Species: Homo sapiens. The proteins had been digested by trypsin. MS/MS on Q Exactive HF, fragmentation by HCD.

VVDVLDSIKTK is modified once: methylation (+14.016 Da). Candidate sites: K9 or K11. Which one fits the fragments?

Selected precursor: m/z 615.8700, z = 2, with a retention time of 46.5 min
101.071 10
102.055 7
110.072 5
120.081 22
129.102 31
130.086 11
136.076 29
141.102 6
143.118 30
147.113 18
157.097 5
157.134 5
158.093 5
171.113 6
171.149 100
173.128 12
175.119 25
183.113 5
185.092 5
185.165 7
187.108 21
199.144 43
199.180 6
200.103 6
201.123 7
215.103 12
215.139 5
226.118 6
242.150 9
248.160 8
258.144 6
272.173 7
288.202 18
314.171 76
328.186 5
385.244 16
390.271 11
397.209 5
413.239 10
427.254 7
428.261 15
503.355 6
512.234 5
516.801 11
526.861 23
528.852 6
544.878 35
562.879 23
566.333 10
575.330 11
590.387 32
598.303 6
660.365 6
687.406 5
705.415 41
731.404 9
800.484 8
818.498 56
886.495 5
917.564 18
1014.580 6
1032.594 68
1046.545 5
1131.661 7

K9 accounts for y_1 at 147.113 and y_2 at 248.160, which K11 cannot do. The answer is K9, corresponding to VVDVLDSIK(me)TK.

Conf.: fairly confident, 90%
Peak labels: 129.102 y_1-18; 130.086 y_1-17; 147.113 y_1; 171.149 a_2; 173.128 internal SI-28; 183.113 internal SI-18; 187.108 internal VD-28; 199.144 b_2; 201.123 internal SI; 215.103 internal VD; 248.160 y_2; 314.171 b_3; 328.186 internal DVL; 385.244 a_4; 390.271 y_3; 413.239 b_4; 427.254 internal VDVL; 503.355 y_4; 516.801 y_9^2; 566.333 y_10^2; 590.387 y_5; 687.406 y_6-18; 705.415 y_6; 800.484 y_7-18; 818.498 y_7; 917.564 y_8; 1014.580 y_9-18; 1032.594 y_9; 1131.661 y_10